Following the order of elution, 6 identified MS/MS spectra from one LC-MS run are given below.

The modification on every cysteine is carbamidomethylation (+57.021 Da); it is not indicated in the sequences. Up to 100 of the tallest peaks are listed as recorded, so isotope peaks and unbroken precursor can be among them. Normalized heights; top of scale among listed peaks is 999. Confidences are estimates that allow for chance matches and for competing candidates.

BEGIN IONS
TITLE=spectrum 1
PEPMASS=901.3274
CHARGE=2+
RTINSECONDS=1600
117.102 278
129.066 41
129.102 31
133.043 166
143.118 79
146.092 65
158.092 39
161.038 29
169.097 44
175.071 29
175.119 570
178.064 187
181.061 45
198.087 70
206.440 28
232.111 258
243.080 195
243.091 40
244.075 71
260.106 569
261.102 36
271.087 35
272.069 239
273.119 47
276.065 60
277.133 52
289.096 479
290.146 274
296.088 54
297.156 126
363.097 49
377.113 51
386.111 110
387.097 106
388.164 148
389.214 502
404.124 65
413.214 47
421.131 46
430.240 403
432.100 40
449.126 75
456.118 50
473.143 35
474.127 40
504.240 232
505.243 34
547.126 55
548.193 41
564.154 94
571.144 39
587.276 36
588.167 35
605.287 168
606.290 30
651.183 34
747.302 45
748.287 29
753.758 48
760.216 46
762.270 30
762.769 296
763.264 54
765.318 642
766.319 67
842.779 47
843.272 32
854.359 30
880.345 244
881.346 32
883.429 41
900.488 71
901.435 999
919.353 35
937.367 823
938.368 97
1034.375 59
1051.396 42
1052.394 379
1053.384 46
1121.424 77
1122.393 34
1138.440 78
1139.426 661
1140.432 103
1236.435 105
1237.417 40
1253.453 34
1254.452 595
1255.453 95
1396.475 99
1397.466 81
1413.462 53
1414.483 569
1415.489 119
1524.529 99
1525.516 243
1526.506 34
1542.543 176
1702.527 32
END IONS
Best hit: VCQCDSN[Deamidated]GDCTDVDR
Reliability: very high
Chemical formula: C65H104N22O32S3
Protein match: Cadherin-2 (CDH2, P19022)
Position in protein: 700-714
Precursor neutral mass: 1800.640 Da
Residues whose order the peaks leave open: V1-C2
Peak assignments:
* 175.12 = y1
* 290.15 = y2
* 389.21 = y3
* 504.24 = y4
* 605.29 = y5
* 765.32 = y6
* 880.35 = y7
* 937.37 = y8
* 1052.39 = y9
* 1139.43 = y10
* 1254.45 = y11
* 1414.48 = y12
* 1542.54 = y13
* 260.11 = b2
* 388.16 = b3
* 548.19 = b4
* 158.09 = y1-NH3
* 273.12 = y2-NH3
* 587.28 = y5-H2O
* 747.30 = y6-H2O
* 748.29 = y6-NH3
* 919.35 = y8-H2O
* 1034.38 = y9-H2O
* 1121.42 = y10-H2O
* 1122.39 = y10-NH3
* 1236.44 = y11-H2O
* 1237.42 = y11-NH3
* 1396.48 = y12-H2O
* 1524.53 = y13-H2O
* 1525.52 = y13-NH3
* 762.77 = y13-H2O 2+
* 842.78 = y14-H2O 2+
* 232.11 = a2
* 261.10 = internal CQ-CO
* 276.07 = internal CD
* 289.10 = internal CQ
* 363.10 = internal CDS
* 377.11 = internal DCT
* 404.12 = internal QCD
* 449.13 = internal CQC
* 564.15 = internal CQCD
* 133.04 = imm C(cam)
* 505.24 = y4 M+1
* 606.29 = y5 M+1
* 763.26 = y13-H2O 2+ M+1
* 766.32 = y6 M+1
* 881.35 = y7 M+1
* 938.37 = y8 M+1
* 1140.43 = y10 M+1
* 1255.45 = y11 M+1
* 1415.49 = y12 M+1

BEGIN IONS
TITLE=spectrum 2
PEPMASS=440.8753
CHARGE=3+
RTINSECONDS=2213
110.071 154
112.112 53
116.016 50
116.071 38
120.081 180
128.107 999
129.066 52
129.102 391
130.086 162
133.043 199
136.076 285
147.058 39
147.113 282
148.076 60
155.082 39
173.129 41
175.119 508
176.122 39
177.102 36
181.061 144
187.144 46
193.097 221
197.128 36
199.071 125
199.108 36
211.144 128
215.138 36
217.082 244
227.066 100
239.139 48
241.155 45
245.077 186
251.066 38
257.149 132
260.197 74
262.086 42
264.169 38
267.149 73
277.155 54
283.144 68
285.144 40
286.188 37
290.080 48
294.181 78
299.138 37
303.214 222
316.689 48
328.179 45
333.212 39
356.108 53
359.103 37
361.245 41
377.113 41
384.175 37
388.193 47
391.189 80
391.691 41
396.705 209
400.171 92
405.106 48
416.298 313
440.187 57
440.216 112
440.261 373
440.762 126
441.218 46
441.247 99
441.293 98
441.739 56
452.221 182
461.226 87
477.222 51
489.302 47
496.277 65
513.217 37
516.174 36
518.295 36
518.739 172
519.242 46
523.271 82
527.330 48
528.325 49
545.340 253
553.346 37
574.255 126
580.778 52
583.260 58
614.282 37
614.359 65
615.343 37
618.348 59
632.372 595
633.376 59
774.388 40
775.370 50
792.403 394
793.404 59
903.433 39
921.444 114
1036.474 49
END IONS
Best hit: [Acetyl]-LEDECSELKR
Reliability: very high
Chemical formula: C53H89N15O22S
Protein match: Myosin-7 (MYH7, P12883)
Position in protein: 943-952
Precursor neutral mass: 1319.604 Da
Residues whose order the peaks leave open: none
Peak assignments:
* 175.12 = y1
* 303.21 = y2
* 416.30 = y3
* 545.34 = y4
* 632.37 = y5
* 316.69 = y5 2+
* 792.40 = y6
* 396.71 = y6 2+
* 921.44 = y7
* 461.23 = y7 2+
* 1036.47 = y8
* 518.74 = y8 2+
* 583.26 = y9 2+
* 285.14 = b2
* 400.17 = b3
* 286.19 = y2-NH3
* 527.33 = y4-H2O
* 264.17 = y4-H2O 2+
* 614.36 = y5-H2O
* 615.34 = y5-NH3
* 774.39 = y6-H2O
* 775.37 = y6-NH3
* 388.19 = y6-NH3 2+
* 903.43 = y7-H2O
* 452.22 = y7-H2O 2+
* 574.26 = y9-H2O 2+
* 128.11 = a1
* 257.15 = a2
* 199.07 = internal SE-H2O
* 217.08 = internal SE
* 227.07 = internal ED-H2O
* 245.08 = internal ED
* 262.09 = internal EC-CO
* 290.08 = internal EC
* 359.10 = internal ECS-H2O
* 377.11 = internal ECS
* 405.11 = internal DEC
* 133.04 = imm C(cam)
* 176.12 = y1 M+1
* 519.24 = y8 2+ M+1
* 633.38 = y5 M+1
* 793.40 = y6 M+1

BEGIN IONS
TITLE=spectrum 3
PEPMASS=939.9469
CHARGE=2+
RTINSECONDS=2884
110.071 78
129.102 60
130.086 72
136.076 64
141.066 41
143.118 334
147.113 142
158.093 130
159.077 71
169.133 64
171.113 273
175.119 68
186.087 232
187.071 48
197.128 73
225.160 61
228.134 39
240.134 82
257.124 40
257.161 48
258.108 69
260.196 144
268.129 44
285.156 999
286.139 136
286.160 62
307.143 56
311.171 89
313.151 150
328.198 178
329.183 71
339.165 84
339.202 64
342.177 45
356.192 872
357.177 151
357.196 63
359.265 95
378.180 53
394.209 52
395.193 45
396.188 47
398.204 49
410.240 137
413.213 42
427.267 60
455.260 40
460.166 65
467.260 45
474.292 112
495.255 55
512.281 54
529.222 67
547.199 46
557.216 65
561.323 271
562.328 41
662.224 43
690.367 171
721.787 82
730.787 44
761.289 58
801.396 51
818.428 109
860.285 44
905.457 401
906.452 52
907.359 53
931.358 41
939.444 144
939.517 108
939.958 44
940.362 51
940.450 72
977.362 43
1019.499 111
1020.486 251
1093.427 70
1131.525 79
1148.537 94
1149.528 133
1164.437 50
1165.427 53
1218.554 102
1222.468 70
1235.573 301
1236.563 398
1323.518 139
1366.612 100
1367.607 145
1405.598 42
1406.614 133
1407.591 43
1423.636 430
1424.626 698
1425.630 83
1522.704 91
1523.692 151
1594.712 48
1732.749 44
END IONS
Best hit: AVNAVGMSEN[Deamidated]SQESDVIK
Reliability: very high
Chemical formula: C76H127N21O32S
Protein match: Myomesin-2 (MYOM2, P54296)
Position in protein: 686-703
Precursor neutral mass: 1877.879 Da
Residues whose order the peaks leave open: A1-V2
Peak assignments:
* 147.11 = y1
* 260.20 = y2
* 359.27 = y3
* 474.29 = y4
* 561.32 = y5
* 690.37 = y6
* 818.43 = y7
* 905.46 = y8
* 1020.49 = y9
* 1149.53 = y10
* 1236.56 = y11
* 1367.61 = y12
* 1424.63 = y13
* 1523.69 = y14
* 1594.71 = y15
* 171.11 = b2
* 285.16 = b3
* 356.19 = b4
* 455.26 = b5
* 512.28 = b6
* 1405.60 = b14
* 1732.75 = b17
* 129.10 = y1-H2O
* 130.09 = y1-NH3
* 801.40 = y7-NH3
* 1131.53 = y10-H2O
* 1218.55 = y11-H2O
* 1406.61 = y13-H2O
* 1407.59 = y13-NH3
* 268.13 = b3-NH3
* 339.17 = b4-NH3
* 495.26 = b6-NH3
* 143.12 = a2
* 257.16 = a3
* 328.20 = a4
* 427.27 = a5
* 158.09 = internal NA-CO
* 186.09 = internal NA
* 228.13 = internal AVG
* 258.11 = internal QE
* 342.18 = internal NAVG
* 460.17 = internal EN[Deamidated]SQ
* 286.16 = b3 M+1
* 357.20 = b4 M+1
* 562.33 = y5 M+1
* 906.45 = y8 M+1
* 1425.63 = y13 M+1

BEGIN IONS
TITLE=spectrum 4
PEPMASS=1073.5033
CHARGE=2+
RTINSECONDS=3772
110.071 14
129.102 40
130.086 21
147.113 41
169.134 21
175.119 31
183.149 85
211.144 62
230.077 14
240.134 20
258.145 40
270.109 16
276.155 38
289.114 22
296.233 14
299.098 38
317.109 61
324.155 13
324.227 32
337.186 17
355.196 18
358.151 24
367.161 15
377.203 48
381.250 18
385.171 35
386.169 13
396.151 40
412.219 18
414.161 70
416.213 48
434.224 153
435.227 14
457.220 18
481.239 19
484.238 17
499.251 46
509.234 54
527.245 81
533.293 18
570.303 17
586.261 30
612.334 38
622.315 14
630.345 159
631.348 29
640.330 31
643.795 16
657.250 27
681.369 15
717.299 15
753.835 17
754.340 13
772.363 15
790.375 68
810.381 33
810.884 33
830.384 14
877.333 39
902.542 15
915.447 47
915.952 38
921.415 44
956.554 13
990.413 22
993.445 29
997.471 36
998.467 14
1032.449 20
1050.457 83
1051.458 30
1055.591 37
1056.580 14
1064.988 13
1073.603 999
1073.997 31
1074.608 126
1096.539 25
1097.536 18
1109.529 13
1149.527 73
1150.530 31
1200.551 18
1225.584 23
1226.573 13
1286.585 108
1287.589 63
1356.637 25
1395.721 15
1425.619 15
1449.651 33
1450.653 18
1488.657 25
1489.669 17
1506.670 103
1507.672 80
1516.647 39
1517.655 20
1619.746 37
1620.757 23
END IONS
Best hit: N[Deamidated]GGSPIIGYHVEMCPVGTEK
Reliability: very high
Chemical formula: C92H144N24O31S2
Protein match: Titin (TTN, Q8WZ42)
Position in protein: 15238-15257
Precursor neutral mass: 2144.992 Da
Residues whose order the peaks leave open: N1-G3
Peak assignments:
* 147.11 = y1
* 276.16 = y2
* 377.20 = y3
* 434.22 = y4
* 533.29 = y5
* 630.35 = y6
* 790.38 = y7
* 921.42 = y8
* 1050.46 = y9
* 1149.53 = y10
* 1286.59 = y11
* 643.80 = y11 2+
* 1449.65 = y12
* 1506.67 = y13
* 753.84 = y13 2+
* 1619.75 = y14
* 810.38 = y14 2+
* 915.45 = y16 2+
* 230.08 = b3
* 317.11 = b4
* 414.16 = b5
* 527.25 = b6
* 640.33 = b7
* 997.47 = b10
* 1096.54 = b11
* 1225.58 = b12
* 1516.65 = b14
* 129.10 = y1-H2O
* 130.09 = y1-NH3
* 258.15 = y2-H2O
* 416.21 = y4-H2O
* 612.33 = y6-H2O
* 772.36 = y7-H2O
* 1032.45 = y9-H2O
* 1488.66 = y13-H2O
* 299.10 = b4-H2O
* 396.15 = b5-H2O
* 509.23 = b6-H2O
* 622.32 = b7-H2O
* 289.11 = a4
* 386.17 = a5
* 499.25 = a6
* 1064.99 = precursor-NH3 2+
* 183.15 = internal PI-CO
* 211.14 = internal PI
* 324.23 = internal PII
* 355.20 = internal GSPI
* 358.15 = internal GYH
* 381.25 = internal PIIG
* 457.22 = internal GYHV
* 484.24 = internal PVGTE
* 681.37 = internal PIIGYH
* 110.07 = imm H
* 435.23 = y4 M+1
* 631.35 = y6 M+1
* 754.34 = y13 2+ M+1
* 810.88 = y14 2+ M+1
* 915.95 = y16 2+ M+1
* 998.47 = b10 M+1
* 1051.46 = y9 M+1
* 1097.54 = b11 M+1
* 1150.53 = y10 M+1
* 1287.59 = y11 M+1
* 1450.65 = y12 M+1
* 1489.67 = y13-H2O M+1
* 1507.67 = y13 M+1
* 1517.66 = b14 M+1
* 1620.76 = y14 M+1

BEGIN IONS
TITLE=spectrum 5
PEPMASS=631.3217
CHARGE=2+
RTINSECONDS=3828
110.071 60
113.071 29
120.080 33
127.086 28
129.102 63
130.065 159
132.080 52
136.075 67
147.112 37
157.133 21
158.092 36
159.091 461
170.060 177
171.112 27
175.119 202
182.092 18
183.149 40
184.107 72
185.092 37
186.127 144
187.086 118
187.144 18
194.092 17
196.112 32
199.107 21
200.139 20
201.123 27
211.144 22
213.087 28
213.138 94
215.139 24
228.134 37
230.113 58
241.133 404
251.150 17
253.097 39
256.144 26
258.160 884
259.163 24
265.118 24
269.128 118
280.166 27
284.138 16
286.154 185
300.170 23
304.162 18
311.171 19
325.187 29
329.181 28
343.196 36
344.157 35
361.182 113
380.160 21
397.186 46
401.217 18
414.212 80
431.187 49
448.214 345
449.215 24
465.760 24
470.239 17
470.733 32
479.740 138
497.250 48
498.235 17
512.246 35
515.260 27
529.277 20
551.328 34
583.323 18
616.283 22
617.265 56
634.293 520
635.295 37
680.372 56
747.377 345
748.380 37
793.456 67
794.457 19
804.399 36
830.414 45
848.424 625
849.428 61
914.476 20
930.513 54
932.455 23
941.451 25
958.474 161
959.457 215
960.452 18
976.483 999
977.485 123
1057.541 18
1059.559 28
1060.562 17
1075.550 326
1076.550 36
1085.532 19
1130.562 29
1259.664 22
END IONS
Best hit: WVQTLWSGER
Reliability: very high
Chemical formula: C58H84N16O16
Protein match: Myomesin-1 (MYOM1, P52179)
Position in protein: 455-464
Precursor neutral mass: 1260.629 Da
Residues whose order the peaks leave open: none
Peak assignments:
* 175.12 = y1
* 304.16 = y2
* 361.18 = y3
* 448.21 = y4
* 634.29 = y5
* 747.38 = y6
* 848.42 = y7
* 976.48 = y8
* 1075.55 = y9
* 286.15 = b2
* 414.21 = b3
* 515.26 = b4
* 958.47 = b8
* 158.09 = y1-NH3
* 344.16 = y3-NH3
* 431.19 = y4-NH3
* 616.28 = y5-H2O
* 617.27 = y5-NH3
* 830.41 = y7-H2O
* 959.46 = y8-NH3
* 479.74 = y8-H2O 2+
* 1057.54 = y9-H2O
* 529.28 = y9-H2O 2+
* 397.19 = b3-NH3
* 497.25 = b4-H2O
* 498.24 = b4-NH3
* 941.45 = b8-NH3
* 258.16 = a2
* 187.14 = internal TL-CO
* 200.14 = internal VQ-CO
* 215.14 = internal TL
* 228.13 = internal VQ
* 230.11 = internal QT
* 300.17 = internal LW
* 311.17 = internal VQT-H2O
* 325.19 = internal QTL-H2O
* 329.18 = internal VQT
* 343.20 = internal QTL
* 401.22 = internal TLW
* 159.09 = imm W
* 259.16 = a2 M+1
* 449.22 = y4 M+1
* 635.30 = y5 M+1
* 748.38 = y6 M+1
* 849.43 = y7 M+1
* 960.45 = y8-NH3 M+1
* 977.49 = y8 M+1
* 1076.55 = y9 M+1

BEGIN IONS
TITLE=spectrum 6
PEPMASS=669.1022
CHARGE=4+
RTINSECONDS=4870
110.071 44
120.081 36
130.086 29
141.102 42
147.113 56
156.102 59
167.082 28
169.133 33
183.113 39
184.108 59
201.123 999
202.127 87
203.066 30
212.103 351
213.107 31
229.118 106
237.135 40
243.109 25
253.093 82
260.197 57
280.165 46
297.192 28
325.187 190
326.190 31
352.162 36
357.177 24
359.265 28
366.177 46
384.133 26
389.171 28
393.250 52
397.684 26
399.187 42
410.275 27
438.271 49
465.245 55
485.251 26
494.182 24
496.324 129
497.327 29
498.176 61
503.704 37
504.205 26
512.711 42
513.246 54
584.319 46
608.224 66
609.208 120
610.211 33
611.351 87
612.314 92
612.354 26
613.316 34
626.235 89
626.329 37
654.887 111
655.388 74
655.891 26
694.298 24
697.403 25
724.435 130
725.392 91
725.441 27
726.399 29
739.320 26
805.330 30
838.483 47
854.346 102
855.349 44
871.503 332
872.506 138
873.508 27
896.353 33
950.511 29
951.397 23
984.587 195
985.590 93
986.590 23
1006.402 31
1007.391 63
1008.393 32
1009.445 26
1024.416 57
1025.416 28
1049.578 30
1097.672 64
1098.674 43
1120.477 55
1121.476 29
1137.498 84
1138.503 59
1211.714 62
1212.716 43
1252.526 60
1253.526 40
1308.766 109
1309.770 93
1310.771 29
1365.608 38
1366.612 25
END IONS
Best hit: DIQNMHDPVSDLPNLLFLDHVLK
Reliability: very high
Chemical formula: C120H189N31O36S
Protein match: Nebulette (NEBL, O76041)
Position in protein: 272-294
Precursor neutral mass: 2672.380 Da
Residues whose order the peaks leave open: D1-I2, N4-H6, V9-S10
Peak assignments:
* 147.11 = y1
* 260.20 = y2
* 359.27 = y3
* 496.32 = y4
* 611.35 = y5
* 724.44 = y6
* 871.50 = y7
* 984.59 = y8
* 1097.67 = y9
* 1211.71 = y10
* 1308.77 = y11
* 654.89 = y11 2+
* 229.12 = b2
* 357.18 = b3
* 739.32 = b6
* 854.35 = b7
* 951.40 = b8
* 1137.50 = b10
* 1252.53 = b11
* 1365.61 = b12
* 130.09 = y1-NH3
* 1120.48 = b10-NH3
* 201.12 = a2
* 184.11 = internal PN-CO
* 203.07 = internal SD
* 212.10 = internal PN
* 237.14 = internal HV
* 243.11 = internal QN
* 253.09 = internal HD
* 325.19 = internal LPN
* 352.16 = internal DHV
* 366.18 = internal LDH
* 384.13 = internal MHD
* 399.19 = internal DPVS
* 438.27 = internal LPNL
* 465.25 = internal LDHV
* 498.18 = internal NMHD
* 513.25 = internal FLDH
* 110.07 = imm H
* 120.08 = imm F
* 202.13 = a2 M+1
* 213.11 = internal PN M+1
* 326.19 = internal LPN M+1
* 497.33 = y4 M+1
* 612.35 = y5 M+1
* 655.39 = y11 2+ M+1
* 655.89 = y11 2+ M+2
* 725.44 = y6 M+1
* 855.35 = b7 M+1
* 872.51 = y7 M+1
* 873.51 = y7 M+2
* 985.59 = y8 M+1
* 986.59 = y8 M+2
* 1098.67 = y9 M+1
* 1121.48 = b10-NH3 M+1
* 1138.50 = b10 M+1
* 1212.72 = y10 M+1
* 1253.53 = b11 M+1
* 1309.77 = y11 M+1
* 1310.77 = y11 M+2
* 1366.61 = b12 M+1

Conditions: Biological source: Homo sapiens. Conditions of this sample: clinical group: histologically normal; time: adult; material: heart; extract: SDS-PAGE gel protein fractionation; method: gel fractionation, LTQ Orbitrap Elite; fraction: 07. The proteins were cleaved with trypsin. Fragmentation technique: HCD.